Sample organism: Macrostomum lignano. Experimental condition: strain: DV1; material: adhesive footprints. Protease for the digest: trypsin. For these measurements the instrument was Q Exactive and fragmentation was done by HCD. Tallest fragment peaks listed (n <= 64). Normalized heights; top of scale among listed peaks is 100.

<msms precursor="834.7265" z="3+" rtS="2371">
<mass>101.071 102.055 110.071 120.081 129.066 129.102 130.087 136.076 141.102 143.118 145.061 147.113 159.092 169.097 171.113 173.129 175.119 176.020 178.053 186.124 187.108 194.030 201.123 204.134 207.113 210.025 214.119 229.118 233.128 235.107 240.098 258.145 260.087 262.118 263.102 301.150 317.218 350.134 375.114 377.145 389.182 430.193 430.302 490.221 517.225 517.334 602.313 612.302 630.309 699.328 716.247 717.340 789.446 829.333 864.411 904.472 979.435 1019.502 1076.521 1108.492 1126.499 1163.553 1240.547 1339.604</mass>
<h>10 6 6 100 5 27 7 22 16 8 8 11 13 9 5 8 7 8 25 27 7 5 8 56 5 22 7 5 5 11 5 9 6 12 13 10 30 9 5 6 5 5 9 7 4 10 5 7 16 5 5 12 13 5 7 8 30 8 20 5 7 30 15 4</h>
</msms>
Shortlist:
* (cam)-KDESISFDFNVSGDDGSQSIIGK (medium, 80%)
* K(cam)DESISFDFNVSGDDGSQSIIGK (very low, 5%)
Positional isomers that this scan does not fully resolve.
Measured neutral mass: 2501.158 Da
Ion assignments, assuming the first: 147.113 [y1]; 204.134 [y2]; 317.218 [y3]; 430.302 [y4]; 517.334 [y5]; 789.446 [y8]; 904.472 [y9]; 1019.502 [y10]; 1076.521 [y11]; 1163.553 [y12]; 186.124 [b1]; 301.150 [b2]; 430.193 [b3]; 517.225 [b4]; 630.309 [b5]; 717.340 [b6]; 864.411 [b7]; 979.435 [b8]; 490.221 [b8 2+]; 1126.499 [b9]; 1240.547 [b10]; 1339.604 [b11]; 129.102 [y1-H2O]; 130.087 [y1-NH3]; 187.108 [y2-NH3]; 612.302 [b5-H2O]; 699.328 [b6-H2O]; 1108.492 [b9-H2O]; 602.313 [a5]; 143.118 [int. IG-CO]; 145.061 [int. SG]; 171.113 [int. IG]; 173.129 [int. SI-CO]; 201.123 [int. SI]; 207.113 [int. SF-CO]; 214.119 [int. NV]; 235.107 [int. SF]; 260.087 [int. SGD]; 262.118 [int. FN]; 263.102 [int. FD]; 350.134 [int. SFD]; 375.114 [int. SGDD]; 377.145 [int. DFN]; 101.071 [imm Q]; 102.055 [imm E]; 120.081 [imm F]